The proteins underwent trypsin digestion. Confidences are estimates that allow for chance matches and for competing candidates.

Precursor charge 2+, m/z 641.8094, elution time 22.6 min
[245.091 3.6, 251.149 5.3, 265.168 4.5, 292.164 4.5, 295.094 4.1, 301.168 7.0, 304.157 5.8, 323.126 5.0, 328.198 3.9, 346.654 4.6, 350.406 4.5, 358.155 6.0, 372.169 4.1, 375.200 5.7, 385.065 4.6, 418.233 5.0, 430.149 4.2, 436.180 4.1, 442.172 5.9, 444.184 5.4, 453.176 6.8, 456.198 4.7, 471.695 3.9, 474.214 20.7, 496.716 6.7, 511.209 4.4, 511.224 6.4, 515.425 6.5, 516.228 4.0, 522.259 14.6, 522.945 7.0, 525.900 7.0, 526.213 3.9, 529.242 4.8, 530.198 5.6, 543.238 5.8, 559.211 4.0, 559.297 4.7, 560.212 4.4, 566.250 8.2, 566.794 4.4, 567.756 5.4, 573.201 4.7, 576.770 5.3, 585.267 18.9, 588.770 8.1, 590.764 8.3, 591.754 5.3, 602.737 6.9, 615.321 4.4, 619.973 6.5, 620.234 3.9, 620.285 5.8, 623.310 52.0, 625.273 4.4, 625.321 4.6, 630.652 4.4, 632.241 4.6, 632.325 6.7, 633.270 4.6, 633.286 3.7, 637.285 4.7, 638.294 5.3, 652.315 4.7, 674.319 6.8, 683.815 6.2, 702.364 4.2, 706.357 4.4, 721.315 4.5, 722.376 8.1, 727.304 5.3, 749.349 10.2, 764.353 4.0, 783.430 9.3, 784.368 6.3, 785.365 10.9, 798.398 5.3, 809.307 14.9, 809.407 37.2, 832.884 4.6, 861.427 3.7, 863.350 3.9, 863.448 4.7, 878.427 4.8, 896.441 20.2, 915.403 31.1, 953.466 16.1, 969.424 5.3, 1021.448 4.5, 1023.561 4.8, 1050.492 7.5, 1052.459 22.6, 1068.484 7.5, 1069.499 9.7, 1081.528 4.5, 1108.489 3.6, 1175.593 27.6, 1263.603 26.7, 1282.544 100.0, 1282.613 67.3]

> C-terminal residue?
R (arginine).

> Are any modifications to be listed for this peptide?
No, nothing to report.

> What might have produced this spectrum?
LTDGSSVTFAER, high, 99%

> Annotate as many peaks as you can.
304.157 y2+, 375.200 y3+, 456.198 b5-H2O+, 474.214 b5+, 522.259 y4+, 543.238 b6-H2O+, 585.267 y11++, 623.310 y5+, 633.286 precursor-NH3++, 722.376 y6+, 809.407 y7+, 878.427 y8-H2O+, 896.441 y8+, 953.466 y9+, 1050.492 y10-H2O+, 1068.484 y10+, 1108.489 b11+, 1282.613 precursor+

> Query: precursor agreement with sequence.
The calculated m/z equals 641.8173; accordingly, the error equals -12.3 ppm.